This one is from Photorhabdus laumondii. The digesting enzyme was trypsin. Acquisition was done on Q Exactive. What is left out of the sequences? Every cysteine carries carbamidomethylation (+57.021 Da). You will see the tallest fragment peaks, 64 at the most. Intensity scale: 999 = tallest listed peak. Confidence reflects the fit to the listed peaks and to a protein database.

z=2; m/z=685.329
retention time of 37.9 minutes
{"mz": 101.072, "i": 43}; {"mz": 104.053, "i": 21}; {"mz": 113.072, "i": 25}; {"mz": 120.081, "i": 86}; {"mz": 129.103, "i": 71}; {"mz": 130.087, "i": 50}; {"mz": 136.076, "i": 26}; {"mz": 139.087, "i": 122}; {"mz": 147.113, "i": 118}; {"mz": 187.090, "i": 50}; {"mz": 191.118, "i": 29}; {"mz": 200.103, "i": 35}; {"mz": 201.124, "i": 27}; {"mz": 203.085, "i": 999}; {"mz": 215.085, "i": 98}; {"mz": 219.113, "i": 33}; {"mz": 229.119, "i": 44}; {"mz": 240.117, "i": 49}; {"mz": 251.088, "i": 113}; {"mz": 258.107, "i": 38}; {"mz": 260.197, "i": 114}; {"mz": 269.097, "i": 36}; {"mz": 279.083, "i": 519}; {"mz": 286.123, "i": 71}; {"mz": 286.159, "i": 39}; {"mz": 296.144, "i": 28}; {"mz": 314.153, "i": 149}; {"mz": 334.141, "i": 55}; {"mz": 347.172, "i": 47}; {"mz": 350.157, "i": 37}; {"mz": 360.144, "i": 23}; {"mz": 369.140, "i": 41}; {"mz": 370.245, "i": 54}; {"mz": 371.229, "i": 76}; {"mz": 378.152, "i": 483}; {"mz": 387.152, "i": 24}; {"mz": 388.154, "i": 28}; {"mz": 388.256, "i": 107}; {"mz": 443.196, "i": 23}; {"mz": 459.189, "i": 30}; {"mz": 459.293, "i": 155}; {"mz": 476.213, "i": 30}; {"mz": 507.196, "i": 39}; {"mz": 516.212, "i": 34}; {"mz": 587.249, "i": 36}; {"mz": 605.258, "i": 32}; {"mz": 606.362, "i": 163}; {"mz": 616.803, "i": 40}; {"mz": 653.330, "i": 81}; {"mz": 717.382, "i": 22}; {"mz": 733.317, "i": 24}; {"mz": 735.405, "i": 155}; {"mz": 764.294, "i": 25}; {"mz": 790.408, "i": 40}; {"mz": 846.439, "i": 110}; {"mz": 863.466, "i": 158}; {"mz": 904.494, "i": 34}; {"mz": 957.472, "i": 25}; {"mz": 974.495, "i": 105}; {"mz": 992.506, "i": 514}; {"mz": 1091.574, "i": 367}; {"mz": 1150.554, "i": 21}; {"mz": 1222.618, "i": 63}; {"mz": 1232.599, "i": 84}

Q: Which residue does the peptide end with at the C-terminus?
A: K, that is, lysine.

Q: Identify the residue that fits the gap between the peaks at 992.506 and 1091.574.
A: Spacing 99.068 -> valine (V), residue mass 99.068.

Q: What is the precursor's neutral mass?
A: 1368.643 Da, from (m/z − 1.00728) × 2.

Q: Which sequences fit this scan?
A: M[+15.9949]MVEQEFAQLK
Certainty: probable
Competing matches: MM[+15.9949]VEQEFAQLK - outside chance
Positional isomers that this scan does not fully resolve.

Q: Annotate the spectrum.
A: 101.072 Imm-Q, 104.053 Imm-M, 120.081 Imm-F, 129.103 y1-H2O, 130.087 y1-NH3, 147.113 y1, 191.118 int FA-CO, 200.103 int AQ, 201.124 int VE-CO, 215.085 b2-CH4SO, 219.113 int FA, 229.119 int VE, 251.088 a2, 258.107 int EQ, 260.197 y2, 279.083 b2, 314.153 b3-CH4SO, 347.172 int FAQ, 350.157 a3, 360.144 b3-H2O, 369.140 int EQE-H2O, 370.245 y3-H2O, 371.229 y3-NH3, 378.152 b3, 387.152 int EQE, 388.256 y3, 443.196 b4-CH4SO, 459.293 y4, 476.213 int QEFA, 507.196 b4, 606.362 y5, 653.330 prec-CH4SO^2, 735.405 y6, 764.294 b6, 846.439 y7-NH3, 863.466 y7, 974.495 y8-H2O, 992.506 y8, 1091.574 y9, 1222.618 y10

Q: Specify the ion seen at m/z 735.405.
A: m/z 735.405 is assigned as y6, that is, the last 6 residues (EFAQLK), charge 1+.

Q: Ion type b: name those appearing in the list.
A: b2, b3, b4 and b6.

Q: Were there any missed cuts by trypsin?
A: The peptide contains none.

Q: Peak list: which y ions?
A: y1, y2, y3, y4, y5, y6, y7, y8, y9 and y10.